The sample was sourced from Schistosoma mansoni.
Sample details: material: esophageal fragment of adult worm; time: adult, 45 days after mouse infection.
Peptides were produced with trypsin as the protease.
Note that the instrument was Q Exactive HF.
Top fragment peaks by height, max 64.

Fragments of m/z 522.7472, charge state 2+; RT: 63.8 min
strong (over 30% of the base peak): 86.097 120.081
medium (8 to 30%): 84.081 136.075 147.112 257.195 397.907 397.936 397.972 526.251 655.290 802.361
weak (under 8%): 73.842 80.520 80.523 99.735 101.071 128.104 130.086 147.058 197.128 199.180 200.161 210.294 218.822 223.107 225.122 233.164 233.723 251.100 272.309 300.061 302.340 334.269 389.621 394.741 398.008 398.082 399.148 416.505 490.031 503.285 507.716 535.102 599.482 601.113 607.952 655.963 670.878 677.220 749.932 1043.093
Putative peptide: [Acetyl]-SLFESYEK
Match probability: 99%
Next best: -
Formula: C48H69N9O17 | Mass error: -1.2 ppm | Explained intensity: 57% | Bonds covered: 4 of 7 | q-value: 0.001 | Observed mass: 1043.480 Da
Interpreted peaks: 84.081: imm. K-NH3; 86.097: imm. L/I; 120.081: imm. F; 130.086: y1-NH3; 136.075: imm. Y; 147.112: y1; 223.107: internal-SY-CO; 225.122: b2-H2O; 251.100: internal-SY; 526.251: y4; 655.290: y5; 802.361: y6